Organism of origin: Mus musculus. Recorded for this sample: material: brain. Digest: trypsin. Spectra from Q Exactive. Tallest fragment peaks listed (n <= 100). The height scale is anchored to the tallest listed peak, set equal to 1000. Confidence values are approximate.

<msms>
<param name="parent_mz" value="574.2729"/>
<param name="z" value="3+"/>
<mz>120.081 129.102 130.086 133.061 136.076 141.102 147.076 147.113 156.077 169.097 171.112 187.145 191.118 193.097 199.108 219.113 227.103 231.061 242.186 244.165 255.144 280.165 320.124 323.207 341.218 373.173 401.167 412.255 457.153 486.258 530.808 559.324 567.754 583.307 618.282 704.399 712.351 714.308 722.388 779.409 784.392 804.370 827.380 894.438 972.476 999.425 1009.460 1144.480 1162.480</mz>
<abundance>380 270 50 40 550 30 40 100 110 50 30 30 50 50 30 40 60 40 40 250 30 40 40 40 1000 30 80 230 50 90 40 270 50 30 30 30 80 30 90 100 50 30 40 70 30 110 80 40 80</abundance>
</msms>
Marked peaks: imm. F 120.08, y1-H2O 129.10, y1-NH3 130.09, imm. Y 136.08, int(AP-CO) 141.10, y1 147.11, int(AP) 169.10, y3^2 171.11, int(FA-CO) 191.12, int(EP-CO) 199.11, int(FA) 219.11, int(EP) 227.10, int(DD) 231.06, b2 242.19, y2 244.17, y5^2 280.17, y3-H2O 323.21, y3 341.22, int(KDE) 373.17, y4 412.26, int(PEDD) 457.15, b4 486.26, y5 559.32, b5 583.31, y11^2 618.28, b6 712.35, y6 722.39, y7 779.41, y14^2 804.37, b7 827.38, y8 894.44, b9 999.43, y9 1009.46, b10-H2O 1144.48, b10 1162.48
Leading candidate: IKDEPEDDGYFAPPK 0.99
PTMs: none
Molecular formula: C78H113N17O27
Calculated mass: 1719.7992 Da
Precursor error: -1.3 ppm
Explained intensity: 87%
From protein: DNA topoisomerase 1 (Top1, Q04750)
Position in protein: 118-132
Species: Mus musculus
Precursor neutral mass: 1719.797 Da
Order not shown by the fragments: D3-E4